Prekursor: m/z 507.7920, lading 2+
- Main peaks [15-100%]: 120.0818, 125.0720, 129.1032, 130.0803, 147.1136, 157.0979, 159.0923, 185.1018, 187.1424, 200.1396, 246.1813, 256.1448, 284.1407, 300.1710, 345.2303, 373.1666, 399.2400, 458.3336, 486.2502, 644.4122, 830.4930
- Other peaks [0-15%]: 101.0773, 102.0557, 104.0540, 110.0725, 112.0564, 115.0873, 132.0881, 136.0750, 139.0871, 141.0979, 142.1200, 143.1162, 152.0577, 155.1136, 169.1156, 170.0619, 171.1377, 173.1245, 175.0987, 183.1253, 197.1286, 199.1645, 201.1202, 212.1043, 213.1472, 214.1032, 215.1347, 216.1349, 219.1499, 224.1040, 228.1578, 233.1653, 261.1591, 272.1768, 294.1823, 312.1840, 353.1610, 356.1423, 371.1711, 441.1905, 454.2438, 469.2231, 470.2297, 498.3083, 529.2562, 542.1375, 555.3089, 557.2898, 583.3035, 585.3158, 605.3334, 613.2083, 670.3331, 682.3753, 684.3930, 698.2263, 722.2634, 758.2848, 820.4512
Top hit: SPWWLVVK
Conf.: 98%
Mods: none; Calculated monoisotopic mass: 1013.5698 Da; Backbone bonds with an ion: 6 of 7; Source protein: N-acyl-aliphatic-L-amino acid amidohydrolase (KY290_003351, A0ABQ7WSN1); Organism: Solanum tuberosum; Order not shown by the fragments: S1-P2
Annotated peaks: y(1) +K (147.1136); y(2) +V (246.1813); y(4) +LV (458.3336); y(5) +W (644.4122); y(6) +W (830.4930); b(3) +SPW (371.1711); b(5) +WL (670.3331); y(1)-18 (129.1032); b(3)-18 (353.1610); a(2) (157.0979); int. WLV (399.2400); int. WWL (486.2502); int. WLVV (498.3083); int. PWWL (583.3035); int. WWLV (585.3158); int. PWWLV (682.3753); imm(W) (159.0923)

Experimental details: Source species: Solanum tuberosum. Lyophilized tuber tissue solubilized in ammonium bicarbonate/SDS, acetone precipitated, Lys-C and trypsin digested; nanoACQUITY BEH C18 nano-LC (5-35% acetonitrile, 180 min) coupled to Q Exactive, data-dependent MS/MS. The sample: material: tuber tissue. The peptides come from proteins digested with trypsin. These spectra were measured on Q Exactive.